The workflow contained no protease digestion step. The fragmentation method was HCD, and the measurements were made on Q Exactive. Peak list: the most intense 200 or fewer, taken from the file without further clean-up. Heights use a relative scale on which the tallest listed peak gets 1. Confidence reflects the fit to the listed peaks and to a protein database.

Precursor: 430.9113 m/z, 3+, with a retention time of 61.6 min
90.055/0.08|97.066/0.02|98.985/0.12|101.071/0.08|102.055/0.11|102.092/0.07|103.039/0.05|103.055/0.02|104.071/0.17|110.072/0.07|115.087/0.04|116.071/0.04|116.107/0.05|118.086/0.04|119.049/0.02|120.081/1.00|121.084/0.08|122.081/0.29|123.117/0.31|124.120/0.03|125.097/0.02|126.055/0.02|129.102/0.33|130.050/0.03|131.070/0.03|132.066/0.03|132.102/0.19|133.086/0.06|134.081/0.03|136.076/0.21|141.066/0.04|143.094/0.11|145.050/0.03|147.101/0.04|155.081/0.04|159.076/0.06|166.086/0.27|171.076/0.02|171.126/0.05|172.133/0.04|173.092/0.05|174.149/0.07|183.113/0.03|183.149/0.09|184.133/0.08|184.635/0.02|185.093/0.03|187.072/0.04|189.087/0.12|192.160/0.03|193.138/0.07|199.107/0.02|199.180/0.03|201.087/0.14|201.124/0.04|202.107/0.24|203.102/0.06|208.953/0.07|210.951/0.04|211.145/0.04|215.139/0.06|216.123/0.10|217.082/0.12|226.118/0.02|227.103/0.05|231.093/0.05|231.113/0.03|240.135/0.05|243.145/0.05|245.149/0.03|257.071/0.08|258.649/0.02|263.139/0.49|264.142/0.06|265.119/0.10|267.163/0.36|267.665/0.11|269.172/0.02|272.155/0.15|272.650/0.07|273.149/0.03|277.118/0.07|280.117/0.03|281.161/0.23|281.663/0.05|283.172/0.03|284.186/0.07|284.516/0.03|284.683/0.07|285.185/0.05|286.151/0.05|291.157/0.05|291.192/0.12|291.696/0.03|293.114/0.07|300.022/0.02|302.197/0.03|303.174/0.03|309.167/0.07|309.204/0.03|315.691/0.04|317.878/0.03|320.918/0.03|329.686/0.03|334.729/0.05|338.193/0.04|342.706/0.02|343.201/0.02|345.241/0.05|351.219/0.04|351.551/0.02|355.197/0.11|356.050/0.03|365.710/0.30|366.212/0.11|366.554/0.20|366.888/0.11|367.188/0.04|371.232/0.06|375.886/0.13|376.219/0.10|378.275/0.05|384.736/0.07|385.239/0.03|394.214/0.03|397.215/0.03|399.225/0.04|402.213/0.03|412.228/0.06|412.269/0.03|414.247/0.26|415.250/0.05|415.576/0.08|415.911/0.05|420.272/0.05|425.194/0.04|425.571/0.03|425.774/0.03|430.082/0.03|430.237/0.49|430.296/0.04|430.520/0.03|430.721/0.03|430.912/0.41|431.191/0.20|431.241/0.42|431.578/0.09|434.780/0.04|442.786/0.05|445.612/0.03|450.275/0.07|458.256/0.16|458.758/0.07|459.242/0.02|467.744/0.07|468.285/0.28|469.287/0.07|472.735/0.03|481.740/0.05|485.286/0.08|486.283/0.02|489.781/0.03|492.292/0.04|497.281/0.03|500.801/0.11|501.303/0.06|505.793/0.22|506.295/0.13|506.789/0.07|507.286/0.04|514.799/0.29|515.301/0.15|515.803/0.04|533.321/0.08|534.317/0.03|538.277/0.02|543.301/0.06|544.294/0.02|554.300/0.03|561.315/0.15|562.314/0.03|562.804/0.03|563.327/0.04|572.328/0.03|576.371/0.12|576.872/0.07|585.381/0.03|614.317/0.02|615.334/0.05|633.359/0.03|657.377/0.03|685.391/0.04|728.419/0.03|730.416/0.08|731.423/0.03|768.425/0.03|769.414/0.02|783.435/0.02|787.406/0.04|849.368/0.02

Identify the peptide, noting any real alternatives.
REKFPEKIPF (almost certain, 99%)

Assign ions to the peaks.
102.06 imm(E), 120.08 imm(F), 121.08 imm(F) M+1, 166.09 y1, 263.14 y2, 264.14 y2 M+1, 272.16 b4-H2O 2+, 272.65 b4-NH3 2+, 273.15 b4-NH3 2+ M+1, 281.16 b4 2+, 281.66 b4 2+ M+1, 286.15 b2, 329.69 b5 2+, 355.20 PEK internal, 365.71 y6 2+, 366.21 y6 2+ M+1, 371.23 EKI internal, 414.25 b3, 415.25 b3 M+1, 430.91 precursor 3+, 458.26 b7 2+, 458.76 b7 2+ M+1, 468.29 PEKI internal, 469.29 PEKI internal M+1, 505.79 b8-H2O 2+, 506.30 b8-H2O 2+ M+1, 514.80 b8 2+, 515.30 b8 2+ M+1, 515.80 b8 2+ M+2, 533.32 a4, 543.30 b4-H2O, 544.29 b4-NH3, 561.32 b4, 562.31 b4 M+1, 563.33 b9 2+, 633.36 y5, 730.42 y6, 731.42 y6 M+1, 787.41 b6

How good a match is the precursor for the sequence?
-0.9 ppm, based on a calculated m/z of 430.9117.